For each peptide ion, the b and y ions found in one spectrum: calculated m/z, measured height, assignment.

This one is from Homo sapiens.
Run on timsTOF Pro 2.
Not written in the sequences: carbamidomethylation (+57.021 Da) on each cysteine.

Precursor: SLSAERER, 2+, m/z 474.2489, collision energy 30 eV
288.155 38 b3
304.162 55 y2
359.193 46 b4
460.263 26 y3
589.305 46 y4
644.336 53 b6
660.342 100 y5
747.374 70 y6
773.379 14 b7

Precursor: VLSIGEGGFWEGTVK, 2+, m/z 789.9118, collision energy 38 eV
213.160 44 b2
300.192 11 b3
347.229 28 y3
404.250 11 y4
533.293 30 y5
599.340 26 b6
656.361 100 b7
719.372 30 y6
860.451 11 b9
866.441 31 y7
923.462 42 y8
980.484 11 y9
1109.526 26 y10
1166.548 76 y11
1175.573 57 b11
1279.632 35 y12
1366.664 28 y13

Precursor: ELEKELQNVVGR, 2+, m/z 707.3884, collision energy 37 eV
331.209 58 y3
372.177 33 b3
430.277 78 y4
544.320 62 y5
629.314 18 b5
672.379 35 y6
742.398 17 b6
785.463 60 y7
914.505 100 y8
1042.600 58 y9
1171.643 17 y10
1239.658 42 b11

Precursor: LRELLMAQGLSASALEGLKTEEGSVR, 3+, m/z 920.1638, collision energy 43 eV
399.235 12 b3
418.241 54 y4
453.238 11 y8++
478.273 28 b8++
509.780 53 y9++
512.319 22 b4
538.291 26 y10++
547.283 12 y5
563.326 40 b10++
602.812 11 y11++
606.842 14 b11++
625.403 29 b5
642.361 26 b12++
659.354 45 y12++
676.326 79 y6
721.395 37 b14++
738.389 49 y14++
756.444 24 b6
773.907 100 y15++
777.374 38 y7
870.969 62 b17++
902.476 36 y18++
905.469 79 y8
927.511 43 b18++
955.539 11 b8
1002.024 51 y20++
1012.561 22 b9
1018.553 60 y9
1125.645 12 b10
1180.628 24 y23++
1199.636 15 b23++
1204.617 12 y11
1212.677 29 b11
1243.152 35 b24++
1317.701 12 y12
1388.738 32 y13
1441.783 12 b14
1683.910 30 b16

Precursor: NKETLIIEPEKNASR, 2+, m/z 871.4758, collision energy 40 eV
372.188 55 b3
473.235 37 b4
575.326 15 y5
586.320 29 b5
699.404 37 b6
801.421 79 y7
812.488 100 b7
930.464 44 y8
941.530 64 b8
1043.548 15 y9
1156.632 66 y10
1269.716 29 y11
1370.764 16 y12
1499.806 40 y13